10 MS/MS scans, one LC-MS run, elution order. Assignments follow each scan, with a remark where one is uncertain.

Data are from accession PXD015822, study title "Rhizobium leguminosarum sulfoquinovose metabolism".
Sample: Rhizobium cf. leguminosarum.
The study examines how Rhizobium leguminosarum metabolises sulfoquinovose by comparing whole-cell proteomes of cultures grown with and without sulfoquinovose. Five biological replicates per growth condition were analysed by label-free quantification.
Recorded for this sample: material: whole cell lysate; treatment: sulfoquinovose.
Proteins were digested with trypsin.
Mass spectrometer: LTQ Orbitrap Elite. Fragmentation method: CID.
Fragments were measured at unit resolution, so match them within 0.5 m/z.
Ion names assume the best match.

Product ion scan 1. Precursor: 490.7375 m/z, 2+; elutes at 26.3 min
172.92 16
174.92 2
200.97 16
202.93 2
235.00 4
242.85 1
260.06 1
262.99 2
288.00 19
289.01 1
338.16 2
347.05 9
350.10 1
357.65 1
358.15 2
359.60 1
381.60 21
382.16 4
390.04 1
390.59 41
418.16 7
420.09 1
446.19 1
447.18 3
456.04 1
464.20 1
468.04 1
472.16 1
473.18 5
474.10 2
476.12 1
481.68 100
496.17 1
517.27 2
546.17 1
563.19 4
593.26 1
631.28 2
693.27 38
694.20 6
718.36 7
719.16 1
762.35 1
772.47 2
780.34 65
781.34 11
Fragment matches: nothing assigned
Proposed peptides: unidentified

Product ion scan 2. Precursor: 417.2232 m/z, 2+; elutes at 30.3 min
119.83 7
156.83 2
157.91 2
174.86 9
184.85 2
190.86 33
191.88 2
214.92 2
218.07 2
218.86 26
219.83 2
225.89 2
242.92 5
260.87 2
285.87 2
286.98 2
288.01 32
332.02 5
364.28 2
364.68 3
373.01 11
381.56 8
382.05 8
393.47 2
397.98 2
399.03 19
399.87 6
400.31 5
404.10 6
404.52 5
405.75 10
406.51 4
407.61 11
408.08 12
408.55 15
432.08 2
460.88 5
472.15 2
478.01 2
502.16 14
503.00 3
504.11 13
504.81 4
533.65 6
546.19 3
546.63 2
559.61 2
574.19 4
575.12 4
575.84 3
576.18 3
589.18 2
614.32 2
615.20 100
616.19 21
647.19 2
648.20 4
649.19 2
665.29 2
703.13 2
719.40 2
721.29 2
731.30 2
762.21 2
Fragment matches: nothing assigned
Proposed peptides: not identified

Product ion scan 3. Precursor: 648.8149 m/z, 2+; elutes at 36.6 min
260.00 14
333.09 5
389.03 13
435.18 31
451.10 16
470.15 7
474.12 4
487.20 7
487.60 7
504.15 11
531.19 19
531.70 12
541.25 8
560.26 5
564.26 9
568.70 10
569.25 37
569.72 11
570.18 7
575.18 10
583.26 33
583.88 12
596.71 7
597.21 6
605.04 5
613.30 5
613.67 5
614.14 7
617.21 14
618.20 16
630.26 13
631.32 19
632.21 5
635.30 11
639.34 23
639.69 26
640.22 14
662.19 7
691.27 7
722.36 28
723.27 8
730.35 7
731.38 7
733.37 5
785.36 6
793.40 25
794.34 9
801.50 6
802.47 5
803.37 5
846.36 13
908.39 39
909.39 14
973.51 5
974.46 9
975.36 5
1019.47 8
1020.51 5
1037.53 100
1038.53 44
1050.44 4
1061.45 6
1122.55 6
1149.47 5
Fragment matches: b2 260.00 | b3 389.03 | y3 451.10 | b4-NH3 487.20 | b4 504.15 | y4 564.26 | b5 575.18 | y10²⁺ 583.26 | y5-H2O 617.21 | y5-NH3 618.20 | y5 635.30 | prec-H2O²⁺ 639.69 | b6 662.19 | y6 722.36 | y6 iso1 723.27 | b7 733.37 | y7 793.40 | y7 iso1 794.34 | b8 846.36 | y8 908.39 | y8 iso1 909.39 | y9-H2O 1019.47 | y9 1037.53 | y9 iso1 1038.53 | b10 1122.55
Proposed peptides:
- MKEDASAIFER (prob. 99%)

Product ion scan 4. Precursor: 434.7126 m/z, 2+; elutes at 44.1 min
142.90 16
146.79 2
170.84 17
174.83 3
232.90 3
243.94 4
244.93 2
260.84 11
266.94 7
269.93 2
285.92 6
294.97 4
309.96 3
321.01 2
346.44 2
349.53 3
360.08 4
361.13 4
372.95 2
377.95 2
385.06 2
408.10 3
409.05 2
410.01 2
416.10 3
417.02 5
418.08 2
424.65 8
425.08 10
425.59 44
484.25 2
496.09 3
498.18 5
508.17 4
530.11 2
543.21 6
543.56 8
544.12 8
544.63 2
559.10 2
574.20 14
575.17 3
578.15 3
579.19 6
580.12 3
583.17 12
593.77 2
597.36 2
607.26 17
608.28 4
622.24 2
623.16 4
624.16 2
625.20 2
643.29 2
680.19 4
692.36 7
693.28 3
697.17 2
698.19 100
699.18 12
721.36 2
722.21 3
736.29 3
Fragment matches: a2 142.90 | b2 170.84 | b3 285.92 | y2 309.96 | prec-H2O²⁺ 425.59 | y3 496.09 | y4 583.17 | y5-H2O 680.19 | y5 698.19 | y5 iso1 699.18 | b6 722.21
Proposed peptides:
- GLDSWYK (prob. 30%)
- GIDSWYK (prob. 30%)
- anything else (prob. 40%)

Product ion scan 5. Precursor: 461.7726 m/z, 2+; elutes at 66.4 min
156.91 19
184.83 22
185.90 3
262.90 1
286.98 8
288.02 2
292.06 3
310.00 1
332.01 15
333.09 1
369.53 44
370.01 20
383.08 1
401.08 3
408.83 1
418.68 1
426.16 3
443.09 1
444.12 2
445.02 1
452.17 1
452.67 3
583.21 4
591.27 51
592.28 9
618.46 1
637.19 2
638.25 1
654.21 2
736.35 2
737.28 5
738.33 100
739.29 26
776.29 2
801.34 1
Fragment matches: a2 156.91 | b2 184.83 | y2-H2O 292.06 | b3 332.01 | y6²⁺ 369.53 | a4 401.08 | y7²⁺ 426.16 | prec-H2O²⁺ 452.67 | y5 591.27 | y5 iso1 592.28 | y6 738.33 | y6 iso1 739.29 | b7 776.29
Proposed peptides:
- ALFPALYK (prob. 80%)
- anything else (prob. 20%)

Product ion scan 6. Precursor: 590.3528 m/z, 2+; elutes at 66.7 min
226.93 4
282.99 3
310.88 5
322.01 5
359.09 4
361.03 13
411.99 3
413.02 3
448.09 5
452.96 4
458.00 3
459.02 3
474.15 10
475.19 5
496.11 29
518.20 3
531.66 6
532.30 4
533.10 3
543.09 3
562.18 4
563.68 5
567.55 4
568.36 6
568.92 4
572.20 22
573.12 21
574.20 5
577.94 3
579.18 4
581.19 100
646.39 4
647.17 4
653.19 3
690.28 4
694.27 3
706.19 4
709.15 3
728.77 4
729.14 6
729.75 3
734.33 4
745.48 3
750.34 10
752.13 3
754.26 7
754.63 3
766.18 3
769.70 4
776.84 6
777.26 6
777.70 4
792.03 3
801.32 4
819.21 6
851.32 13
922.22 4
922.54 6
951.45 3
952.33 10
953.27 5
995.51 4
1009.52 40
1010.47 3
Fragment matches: y3 361.03 | b5-H2O 411.99 | y4 474.15 | y9-H2O²⁺ 496.11 | prec-H2O²⁺ 581.19 | b7 706.19 | y6 750.34 | b8-H2O 801.32 | b8 819.21 | y7 851.32 | y8 922.54 | y9 1009.52 | y9 iso1 1010.47
Proposed peptides:
- VASATYLLTLK (prob. 65%)
- anything else (prob. 35%)

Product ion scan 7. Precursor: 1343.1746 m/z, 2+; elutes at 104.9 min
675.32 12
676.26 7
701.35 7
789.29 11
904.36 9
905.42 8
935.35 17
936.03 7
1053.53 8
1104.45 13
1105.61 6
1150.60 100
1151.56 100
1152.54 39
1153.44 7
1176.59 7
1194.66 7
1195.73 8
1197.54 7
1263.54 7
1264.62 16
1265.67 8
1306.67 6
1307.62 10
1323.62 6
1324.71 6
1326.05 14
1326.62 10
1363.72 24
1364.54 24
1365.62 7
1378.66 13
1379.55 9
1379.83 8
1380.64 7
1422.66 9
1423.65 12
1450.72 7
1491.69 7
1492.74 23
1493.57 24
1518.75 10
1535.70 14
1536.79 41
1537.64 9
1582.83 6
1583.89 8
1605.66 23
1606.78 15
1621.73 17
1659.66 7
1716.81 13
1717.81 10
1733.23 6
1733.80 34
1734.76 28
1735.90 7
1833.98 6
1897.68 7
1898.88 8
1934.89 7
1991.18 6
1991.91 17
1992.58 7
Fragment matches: y6 701.35 | y10 1053.53 | y11 1150.60 | b11-H2O 1176.59 | b11 1194.66 | y12 1263.54 | y23²⁺ 1264.62 | b12 1307.62 | y13 1378.66 | y13 iso1 1379.55 | b13 1422.66 | y14 1491.69 | b14 1535.70
Proposed peptides:
- TGGPEVFDYVEIDLPPPSAGEVQIR (prob. 90%)

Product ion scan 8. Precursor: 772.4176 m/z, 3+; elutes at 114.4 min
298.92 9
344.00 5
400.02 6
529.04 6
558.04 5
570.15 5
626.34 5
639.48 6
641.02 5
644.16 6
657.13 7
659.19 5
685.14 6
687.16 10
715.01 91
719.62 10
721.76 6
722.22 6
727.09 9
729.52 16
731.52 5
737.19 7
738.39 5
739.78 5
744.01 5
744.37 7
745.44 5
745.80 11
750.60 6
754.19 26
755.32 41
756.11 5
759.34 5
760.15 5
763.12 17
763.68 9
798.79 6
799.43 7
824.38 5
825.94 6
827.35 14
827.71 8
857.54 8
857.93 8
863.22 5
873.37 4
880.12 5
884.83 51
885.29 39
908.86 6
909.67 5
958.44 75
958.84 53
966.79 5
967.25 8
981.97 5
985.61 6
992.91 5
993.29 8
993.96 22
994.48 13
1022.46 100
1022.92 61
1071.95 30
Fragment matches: nothing assigned
Proposed peptides: no confident match

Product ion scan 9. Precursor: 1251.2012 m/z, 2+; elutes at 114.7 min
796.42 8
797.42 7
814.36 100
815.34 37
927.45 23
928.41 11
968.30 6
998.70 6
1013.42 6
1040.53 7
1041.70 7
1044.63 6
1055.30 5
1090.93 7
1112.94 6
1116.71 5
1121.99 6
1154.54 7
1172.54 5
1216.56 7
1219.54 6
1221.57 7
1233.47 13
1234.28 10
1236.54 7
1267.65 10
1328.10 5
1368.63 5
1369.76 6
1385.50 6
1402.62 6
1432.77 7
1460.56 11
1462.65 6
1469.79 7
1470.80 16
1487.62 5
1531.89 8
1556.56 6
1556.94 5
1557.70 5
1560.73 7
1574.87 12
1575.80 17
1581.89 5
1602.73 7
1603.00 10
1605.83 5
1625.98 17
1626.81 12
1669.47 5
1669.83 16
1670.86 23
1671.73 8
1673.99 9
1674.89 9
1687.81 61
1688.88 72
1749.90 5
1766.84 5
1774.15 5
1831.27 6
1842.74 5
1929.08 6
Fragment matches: y8-H2O 796.42 | y8 814.36 | y8 iso1 815.34 | y9 927.45 | y9 iso1 928.41 | y10 1040.53 | b13-H2O 1216.56 | y12 1267.65 | y13 1368.63 | y14 1469.79 | b16 1574.87 | y16 1625.98 | y16 iso1 1626.81 | b17-H2O 1669.83 | b17-NH3 1670.86 | b17-NH3 iso1 1671.73 | b17 1687.81 | b17 iso1 1688.88 | b18-H2O 1766.84 | b20 1929.08
Proposed peptides:
- TLASEVAGFGVTTNLLLPGSILTAR (prob. 90%)

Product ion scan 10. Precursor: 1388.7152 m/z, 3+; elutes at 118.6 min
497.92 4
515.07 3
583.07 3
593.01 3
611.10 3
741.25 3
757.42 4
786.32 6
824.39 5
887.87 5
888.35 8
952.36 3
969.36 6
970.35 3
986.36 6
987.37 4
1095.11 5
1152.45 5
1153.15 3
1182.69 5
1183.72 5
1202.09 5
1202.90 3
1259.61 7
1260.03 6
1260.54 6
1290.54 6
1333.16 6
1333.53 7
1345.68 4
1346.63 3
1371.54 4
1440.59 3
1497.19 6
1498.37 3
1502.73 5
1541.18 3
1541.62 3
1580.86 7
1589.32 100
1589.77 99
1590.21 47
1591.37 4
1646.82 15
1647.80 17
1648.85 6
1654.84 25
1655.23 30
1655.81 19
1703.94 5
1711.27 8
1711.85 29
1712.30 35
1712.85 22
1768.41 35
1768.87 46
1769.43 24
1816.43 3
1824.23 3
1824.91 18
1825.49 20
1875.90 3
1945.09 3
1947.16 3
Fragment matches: nothing assigned
Proposed peptides: unknown